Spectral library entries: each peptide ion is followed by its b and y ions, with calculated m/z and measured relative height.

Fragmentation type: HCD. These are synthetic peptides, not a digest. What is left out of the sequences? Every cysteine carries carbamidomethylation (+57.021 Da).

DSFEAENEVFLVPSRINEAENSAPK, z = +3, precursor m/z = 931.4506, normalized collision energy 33
147.113=15.0 <y1>
203.066=9.0 <b2>
244.166=100.0 <y2>
315.203=11.0 <y3>
350.135=8.0 <b3>
402.235=9.0 <y4>
479.177=10.0 <b4>
516.278=9.0 <y5>
550.214=5.0 <b5>
614.818=4.0 <y11²⁺>
645.320=4.0 <y6>
658.334=4.0 <y12²⁺>
706.860=61.0 <y13²⁺>
716.357=5.0 <y7>
756.394=22.0 <y14²⁺>
812.936=14.0 <y15²⁺>
886.471=31.0 <y16²⁺>
922.342=4.0 <b8>
936.005=17.0 <y17²⁺>
1000.526=7.0 <y18²⁺>
1057.547=15.0 <y19²⁺>
1072.527=5.0 <y10>
1122.069=11.0 <y20²⁺>
1157.587=17.0 <y21²⁺>
1222.109=7.0 <y22²⁺>
1412.713=26.0 <y13>
1624.865=5.0 <y15>

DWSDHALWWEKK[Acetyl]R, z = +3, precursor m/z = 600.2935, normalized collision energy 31
175.119=9.0 <y1>
237.163=3.0 <y3²⁺>
302.114=14.0 <b2>
345.224=10.0 <y2>
356.638=1.0 <b6²⁺>
394.724=11.0 <y5²⁺>
473.319=27.0 <y3>
487.764=8.0 <y6²⁺>
544.306=4.0 <y7²⁺>
579.825=12.0 <y8²⁺>
602.362=45.0 <y4>
641.231=3.0 <b5>
648.354=36.0 <y9²⁺>
705.867=17.0 <y10²⁺>
712.269=13.0 <b6>
749.383=100.0 <y11²⁺>
788.441=43.0 <y5>
825.353=23.0 <b7>
842.423=2.0 <y12²⁺>
974.521=32.0 <y6>
1011.432=13.0 <b8>
1087.605=19.0 <y7>
1158.642=11.0 <y8>
1197.511=1.0 <b9>

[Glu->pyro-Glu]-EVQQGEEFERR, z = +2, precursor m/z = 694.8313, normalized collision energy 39
175.119=100.0 <y1>
211.108=39.0 <b2>
331.220=23.0 <y2>
339.166=89.0 <b3>
368.690=22.0 <y5²⁺>
433.212=8.0 <y6²⁺>
460.263=3.0 <y3>
461.723=13.0 <y7²⁺>
467.225=13.0 <b4>
524.246=21.0 <b5>
525.752=7.0 <y8²⁺>
589.781=7.0 <y9²⁺>
607.331=9.0 <y4>
653.289=5.0 <b6>
736.374=5.0 <y5>
782.332=2.0 <b7>
865.416=2.0 <y6>
922.438=8.0 <y7>
1050.496=3.0 <y8>
1214.544=6.0 <b10>